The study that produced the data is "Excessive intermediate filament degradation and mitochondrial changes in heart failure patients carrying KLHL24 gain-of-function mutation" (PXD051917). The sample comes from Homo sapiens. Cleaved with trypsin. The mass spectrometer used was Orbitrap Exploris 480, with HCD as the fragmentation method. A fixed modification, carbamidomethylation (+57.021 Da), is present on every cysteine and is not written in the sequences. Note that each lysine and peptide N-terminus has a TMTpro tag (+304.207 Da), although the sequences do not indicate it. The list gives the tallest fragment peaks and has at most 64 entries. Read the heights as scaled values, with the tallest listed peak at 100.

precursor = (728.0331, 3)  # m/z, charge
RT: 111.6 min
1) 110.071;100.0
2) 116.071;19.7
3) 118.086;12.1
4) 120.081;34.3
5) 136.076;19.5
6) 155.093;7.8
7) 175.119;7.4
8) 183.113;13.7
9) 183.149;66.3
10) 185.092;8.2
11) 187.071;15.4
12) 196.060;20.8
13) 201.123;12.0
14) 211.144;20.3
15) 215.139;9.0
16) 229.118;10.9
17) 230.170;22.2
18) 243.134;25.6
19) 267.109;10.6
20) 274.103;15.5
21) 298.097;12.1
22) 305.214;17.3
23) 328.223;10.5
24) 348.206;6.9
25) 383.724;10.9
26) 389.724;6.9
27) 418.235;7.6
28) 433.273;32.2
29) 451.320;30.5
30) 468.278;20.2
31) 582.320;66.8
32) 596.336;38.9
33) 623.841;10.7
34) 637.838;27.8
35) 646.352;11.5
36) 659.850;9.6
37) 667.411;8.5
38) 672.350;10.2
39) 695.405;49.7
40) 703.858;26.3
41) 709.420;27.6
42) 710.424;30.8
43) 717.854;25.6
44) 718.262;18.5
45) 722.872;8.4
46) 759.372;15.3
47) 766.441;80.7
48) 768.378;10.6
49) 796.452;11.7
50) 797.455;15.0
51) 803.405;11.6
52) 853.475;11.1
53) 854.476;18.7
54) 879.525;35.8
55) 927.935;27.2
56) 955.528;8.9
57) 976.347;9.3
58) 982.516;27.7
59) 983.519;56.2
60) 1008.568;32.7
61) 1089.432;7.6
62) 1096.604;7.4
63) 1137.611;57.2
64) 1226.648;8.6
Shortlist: {"YNLAIEEHCTFGDPIV": 0.99}
Modifications: only the fixed ones; Formula: C92[13C]7H149N21[15N]2O30S; Error: +1.7 ppm; Matched intensity: 56%; From protein: Cathepsin Z (CTSZ, Q9UBR2); Organism: Homo sapiens; Precursor neutral mass: 2181.077 Da; Residues whose order the peaks leave open: F11-D13, P14-I15
What each peak is: 110.071 (imm H), 118.086 (y1), 120.081 (imm F), 136.076 (imm Y), 183.149 (PI-CO internal), 211.144 (PI internal), 215.139 (IE-CO internal), 243.134 (IE internal), 267.109 (EH internal), 298.097 (HC internal), 305.214 (tag ion), 328.223 (y3), 468.278 (b1), 582.320 (b2), 637.838 (b8²⁺), 667.411 (a3), 695.405 (b3), 717.854 (b9²⁺), 759.372 (b10-H2O²⁺), 766.441 (b4), 768.378 (b10²⁺), 879.525 (b5), 927.935 (b13²⁺), 1008.568 (b6), 1137.611 (b7)